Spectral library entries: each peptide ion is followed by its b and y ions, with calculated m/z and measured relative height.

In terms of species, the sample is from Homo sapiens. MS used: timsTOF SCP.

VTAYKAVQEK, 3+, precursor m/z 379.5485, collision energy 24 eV
351.71(688) <y6++>
404.21(364) <y3+>
435.22(999) <b4+>
468.76(688) <y8++>
519.28(540) <y9++>
574.32(500) <y5+>
634.36(648) <b6+>
702.41(607) <y6+>
865.48(810) <y7+>

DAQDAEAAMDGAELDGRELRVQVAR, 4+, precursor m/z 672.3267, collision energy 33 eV
315.13(782) <b3+>
345.22(268) <y3+>
421.27(572) <y7++>
430.16(659) <b4+>
501.19(717) <b5+>
572.35(311) <y5+>
592.35(999) <y10++>
630.24(65) <b6+>
649.87(622) <y11++>
701.27(355) <b7+>
706.41(369) <y12++>
806.45(181) <y14++>
834.96(717) <y15++>
892.47(101) <y16++>
957.99(811) <y17++>

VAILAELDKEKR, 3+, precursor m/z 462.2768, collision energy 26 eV
303.21(585) <y2+>
432.26(494) <y3+>
459.26(777) <y7++>
494.77(787) <y8++>
551.32(999) <y9++>
560.35(848) <y4+>
607.86(807) <y10++>
643.38(757) <y11++>
675.38(605) <y5+>
788.46(252) <y6+>
988.54(535) <y8+>
1101.63(363) <y9+>

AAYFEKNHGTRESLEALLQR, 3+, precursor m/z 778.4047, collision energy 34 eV
306.14(472) <b3+>
453.21(248) <b4+>
600.38(201) <y5+>
607.85(395) <y10++>
658.37(465) <y11++>
686.88(434) <y12++>
710.35(147) <b6+>
729.43(581) <y6+>
746.35(527) <b13++>
755.41(999) <y13++>
812.43(651) <y14++>
824.39(403) <b7+>
842.51(387) <y7+>
867.42(248) <b15++>
876.48(341) <y15++>
902.93(743) <b16++>
929.54(426) <y8+>
941.00(426) <y16++>
959.48(558) <b17++>
961.45(279) <b8+>
1014.53(511) <y17++>
1058.58(395) <y9+>

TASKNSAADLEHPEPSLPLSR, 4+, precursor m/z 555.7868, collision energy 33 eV
236.65(999) <y4++>
262.15(642) <y2+>
375.24(404) <y3+>
388.22(205) <b4+>
472.29(880) <y4+>
502.26(470) <b5+>
566.81(787) <y10++>
585.37(146) <y5+>
613.29(384) <b12++>
660.33(225) <b7+>
661.82(628) <b13++>
672.40(344) <y6+>
726.34(364) <b14++>
745.39(423) <y13++>
769.46(318) <y7+>
780.90(337) <y14++>
818.38(860) <b16++>
898.50(79) <y8+>
995.55(265) <y9+>
1088.52(278) <b11+>

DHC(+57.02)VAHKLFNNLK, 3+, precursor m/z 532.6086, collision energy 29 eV
253.09(277) <b2+>
260.20(643) <y2+>
360.65(890) <b6++>
374.24(663) <y3+>
413.12(781) <b3+>
424.70(999) <b7++>
438.77(860) <y7++>
488.28(435) <y4+>
507.30(119) <y8++>
583.23(307) <b5+>
592.35(534) <y10++>
611.79(188) <b10++>
635.35(554) <y5+>
668.81(732) <b11++>
672.37(435) <y11++>
748.44(475) <y6+>
876.53(376) <y7+>

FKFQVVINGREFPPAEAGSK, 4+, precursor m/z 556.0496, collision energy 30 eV
362.20(652) <y4+>
491.25(550) <y5+>
551.30(734) <b4+>
562.28(520) <y6+>
650.37(194) <b5+>
659.34(347) <y7+>
659.87(703) <b11++>
680.34(449) <y13++>
733.40(489) <b12++>
736.88(999) <y14++>
786.41(306) <y15++>

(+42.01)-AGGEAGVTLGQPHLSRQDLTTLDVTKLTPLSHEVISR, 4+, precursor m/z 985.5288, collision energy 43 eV
228.10(848) <b3+>
357.14(572) <b4+>
428.18(999) <b5+>
474.30(173) <y4+>
485.20(405) <b6+>
519.29(340) <y9++>
584.27(243) <b7+>
690.40(216) <y12++>
740.40(130) <y6+>
740.93(275) <y13++>
798.40(243) <b9+>
827.44(119) <y7+>
1037.57(108) <y9+>
1062.11(281) <y19++>
1119.62(346) <y20++>
1138.62(103) <y10+>

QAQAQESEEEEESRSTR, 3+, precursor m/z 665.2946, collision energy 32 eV
328.16(330) <b3+>
399.20(398) <b4+>
497.23(999) <y8++>
527.26(466) <b5+>
561.75(475) <y9++>
606.33(407) <y5+>
669.79(456) <y11++>
734.31(504) <y12++>
798.34(766) <y13++>
816.34(611) <b14++>
833.86(669) <y14++>
897.89(699) <y15++>
910.38(514) <b16++>

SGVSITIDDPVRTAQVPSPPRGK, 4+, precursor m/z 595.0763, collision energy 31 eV
331.16(986) <b4+>
369.72(999) <y7++>
554.34(551) <y5+>
641.37(858) <y6+>
738.43(845) <y7+>
745.43(615) <y14++>
802.95(704) <y15++>
860.46(704) <y16++>
967.53(461) <y18++>

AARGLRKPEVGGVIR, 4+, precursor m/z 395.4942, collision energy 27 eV
288.20(669) <y2+>
299.18(694) <b3+>
313.20(999) <b6++>
356.20(503) <b4+>
377.25(925) <b7++>
387.27(462) <y3+>
444.29(652) <y4+>
469.29(520) <b5+>
490.29(528) <b9++>
501.31(859) <y5+>
596.85(454) <b12++>
600.38(157) <y6+>
625.39(553) <b6+>
753.48(595) <b7+>
850.54(570) <b8+>

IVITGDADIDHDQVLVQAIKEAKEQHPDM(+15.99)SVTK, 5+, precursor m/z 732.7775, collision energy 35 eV
213.16(486) <b2+>
326.24(669) <b3+>
397.19(431) <y7++>
427.29(211) <b4+>
581.30(431) <y5+>
633.30(165) <b12++>
693.84(477) <y12++>
696.32(330) <y6+>
697.33(275) <b13++>
758.36(339) <y13++>
785.40(532) <b8+>
793.38(999) <y7+>
822.41(431) <y14++>
852.94(641) <b16++>
878.95(586) <y15++>
914.47(715) <y16++>